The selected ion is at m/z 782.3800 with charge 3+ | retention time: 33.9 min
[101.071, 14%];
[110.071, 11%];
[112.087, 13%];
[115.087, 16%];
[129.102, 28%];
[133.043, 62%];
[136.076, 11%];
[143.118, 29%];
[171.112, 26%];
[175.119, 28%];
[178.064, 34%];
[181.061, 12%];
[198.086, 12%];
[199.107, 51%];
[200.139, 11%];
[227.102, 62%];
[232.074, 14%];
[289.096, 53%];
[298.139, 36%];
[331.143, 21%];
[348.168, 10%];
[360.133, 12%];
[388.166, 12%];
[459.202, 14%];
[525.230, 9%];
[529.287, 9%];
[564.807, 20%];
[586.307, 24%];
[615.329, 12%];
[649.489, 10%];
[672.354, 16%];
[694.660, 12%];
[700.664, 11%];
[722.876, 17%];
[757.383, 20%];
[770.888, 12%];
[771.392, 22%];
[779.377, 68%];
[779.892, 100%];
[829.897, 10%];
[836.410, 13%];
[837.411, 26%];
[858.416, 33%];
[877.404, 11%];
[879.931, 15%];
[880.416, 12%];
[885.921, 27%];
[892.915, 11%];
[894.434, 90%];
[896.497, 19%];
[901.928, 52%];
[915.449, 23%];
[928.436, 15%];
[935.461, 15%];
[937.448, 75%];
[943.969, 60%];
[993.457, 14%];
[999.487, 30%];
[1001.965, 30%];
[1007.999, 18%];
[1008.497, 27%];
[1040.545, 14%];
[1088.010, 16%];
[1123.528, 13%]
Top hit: VAC[+57.0215]QVNDNTNTAGSPGEVLSRR [0.99]
Modifications: carbamidomethylation on C3 | Elemental formula: C93H157N33O36S | Calculated monoisotopic mass: 2344.1190 Da | Precursor mass error: -0.3 ppm | Cleavages seen: 13 of 21 | Protein: Transformation/transcription domain-associated protein (TRRAP, Q9Y4A5) | Residues: 2104-2125 | Taxon: Homo sapiens | Neutral mass: 2344.118 Da
Fragment ions:
[101.071, 14%] [imm(Q)];
[110.071, 11%] [?];
[112.087, 13%] [imm(R-17)];
[115.087, 16%] [?];
[129.102, 28%] [?];
[133.043, 62%] [imm(C(cam))];
[136.076, 11%] [?];
[143.118, 29%] [a2];
[171.112, 26%] [b2];
[175.119, 28%] [y1];
[178.064, 34%] [?];
[181.061, 12%] [?];
[198.086, 12%] [?];
[199.107, 51%] [?];
[200.139, 11%] [?];
[227.102, 62%] [?];
[232.074, 14%] [internal-AC[+57.0215]];
[289.096, 53%] [internal-C[+57.0215]Q];
[298.139, 36%] [?];
[331.143, 21%] [b3];
[348.168, 10%] [?];
[360.133, 12%] [internal-AC[+57.0215]Q];
[388.166, 12%] [internal-C[+57.0215]QV];
[459.202, 14%] [b4];
[525.230, 9%] [?];
[529.287, 9%] [y10^2];
[564.807, 20%] [y11^2];
[586.307, 24%] [?];
[615.329, 12%] [y12^2];
[649.489, 10%] [?];
[672.354, 16%] [y13^2];
[694.660, 12%] [?];
[700.664, 11%] [?];
[722.876, 17%] [y14^2];
[757.383, 20%] [?];
[770.888, 12%] [y15-18^2];
[771.392, 22%] [y15-17^2];
[779.377, 68%] [?];
[779.892, 100%] [y15^2];
[829.897, 10%] [?];
[836.410, 13%] [?];
[837.411, 26%] [y16^2];
[858.416, 33%] [?];
[877.404, 11%] [?];
[879.931, 15%] [?];
[880.416, 12%] [?];
[885.921, 27%] [y17-17^2];
[892.915, 11%] [?];
[894.434, 90%] [y17^2];
[896.497, 19%] [y8-17];
[901.928, 52%] [?];
[915.449, 23%] [?];
[928.436, 15%] [?];
[935.461, 15%] [y18-17^2];
[937.448, 75%] [?];
[943.969, 60%] [y18^2];
[993.457, 14%] [?];
[999.487, 30%] [y19-17^2];
[1001.965, 30%] [?];
[1007.999, 18%] [y19^2];
[1008.497, 27%] [y19^2 13C];
[1040.545, 14%] [y10-17];
[1088.010, 16%] [y20^2];
[1123.528, 13%] [y21^2]

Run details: Species of origin: Homo sapiens. Sample details: material: peripheral blood mononuclear cells; treatment: inflammatory stimulation; extract: nuclear proteins; method: Q Exactive LC-MS/MS. The digest was prepared with trypsin. Which fragmentation method? HCD.